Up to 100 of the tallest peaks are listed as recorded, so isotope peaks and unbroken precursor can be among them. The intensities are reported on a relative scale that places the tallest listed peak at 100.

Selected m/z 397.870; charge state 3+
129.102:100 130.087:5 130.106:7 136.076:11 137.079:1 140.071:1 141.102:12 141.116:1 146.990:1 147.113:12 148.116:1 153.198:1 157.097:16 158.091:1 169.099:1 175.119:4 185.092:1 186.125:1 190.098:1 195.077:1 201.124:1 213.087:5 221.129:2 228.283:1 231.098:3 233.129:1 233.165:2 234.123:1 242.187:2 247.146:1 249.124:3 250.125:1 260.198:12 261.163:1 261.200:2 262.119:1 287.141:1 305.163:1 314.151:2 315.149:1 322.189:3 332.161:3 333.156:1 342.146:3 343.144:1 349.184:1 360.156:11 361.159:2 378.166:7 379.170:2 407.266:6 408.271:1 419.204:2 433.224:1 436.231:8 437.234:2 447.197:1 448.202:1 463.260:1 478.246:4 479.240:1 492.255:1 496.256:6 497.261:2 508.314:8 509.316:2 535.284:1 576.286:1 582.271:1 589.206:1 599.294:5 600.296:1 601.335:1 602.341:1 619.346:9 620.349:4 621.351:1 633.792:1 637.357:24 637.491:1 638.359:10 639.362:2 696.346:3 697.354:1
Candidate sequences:
#1 K[Carbamidomethyl]YFPYNFR (likely)
#2 [Carbamidomethyl]-KYFPYNFR (unlikely)
Positional isomers that this scan does not fully resolve.
Marked peaks, taking the likeliest candidate:
* 136.08 = imm. Y
* 436.23 = y3
* 496.26 = b3
* 599.29 = y4
* 478.25 = b3-H2O
* 175.12 = y1
* 332.16 = b2-NH3
* 696.35 = y5
* 322.19 = y2
* 497.26 = b3 M+1
* 419.20 = y3-NH3
* 437.23 = y3 M+1
* 600.30 = y4 M+1
* 697.35 = y5 M+1
* 305.16 = y2-NH3
* 349.18 = b2
* 576.29 = b4-NH3
* 582.27 = y4-NH3
* 137.08 = imm. Y M+1
* 158.09 = y1-NH3

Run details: The sample was prepared from Bombyx mori. Experimental condition: material: whole animal; time: egg, freshly laid (white); stage: egg. Protein cleavage by trypsin. The mass spectrometer used was Orbitrap Exploris 480, with HCD as the fragmentation method.